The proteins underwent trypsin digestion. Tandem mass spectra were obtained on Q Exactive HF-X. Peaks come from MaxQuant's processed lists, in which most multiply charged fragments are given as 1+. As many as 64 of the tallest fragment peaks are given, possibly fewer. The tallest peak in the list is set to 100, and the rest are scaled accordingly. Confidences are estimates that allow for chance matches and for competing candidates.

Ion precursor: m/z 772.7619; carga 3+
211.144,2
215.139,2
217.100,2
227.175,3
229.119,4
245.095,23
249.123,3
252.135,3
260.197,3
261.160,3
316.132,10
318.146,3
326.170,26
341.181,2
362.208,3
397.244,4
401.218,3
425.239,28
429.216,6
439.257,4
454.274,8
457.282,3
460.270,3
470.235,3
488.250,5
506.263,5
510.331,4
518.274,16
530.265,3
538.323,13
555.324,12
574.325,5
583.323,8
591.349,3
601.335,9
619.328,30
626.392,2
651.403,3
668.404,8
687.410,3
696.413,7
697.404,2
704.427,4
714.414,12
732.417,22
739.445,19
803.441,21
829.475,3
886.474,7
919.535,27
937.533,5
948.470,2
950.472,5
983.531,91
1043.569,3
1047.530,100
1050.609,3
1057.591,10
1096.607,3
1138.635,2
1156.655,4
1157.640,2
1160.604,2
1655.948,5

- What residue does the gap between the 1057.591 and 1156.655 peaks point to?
  Gap of 99.064 observed, consistent with residue mass 99.068 for valine (V).

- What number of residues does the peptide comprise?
  The peptide has 21 residues.

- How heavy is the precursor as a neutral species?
  Neutral mass = 3 × (m/z − 1.00728) = 2315.264 Da.

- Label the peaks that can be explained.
  316.132 internal-PM(ox)A, 326.170 internal-PVE, 341.181 b4-H2O, 362.208 internal-TFL, 425.239 internal-PVEV, 429.216 internal-IPM(ox)A, 439.257 internal-LPVE, 454.274 y4-CH4SO, 488.250 b5-H2O, 506.263 b5, 518.274 y4, 530.265 internal-PM(ox)AIT, 538.323 internal-PVEVI, 555.324 y5-CH4SO, 601.335 b6-H2O, 619.328 y5, 668.404 y6-CH4SO, 704.427 a7, 714.414 b7-H2O, 732.417 b7, 739.445 y7-CH4SO, 803.441 y7, 829.475 b8, 886.474 y8-CH4SO, 950.472 y8, 983.531 y9-CH4SO, 1047.530 y9, 1057.591 b10, 1096.607 y10-CH4SO, 1138.635 b11-H2O, 1156.655 b11, 1160.604 y10

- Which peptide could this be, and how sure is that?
  LGSTFLLPVEVIPM(ox)AITPVM(ox)R (0.99)

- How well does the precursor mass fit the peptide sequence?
  Calculated m/z: 772.7617; error: +0.2 ppm.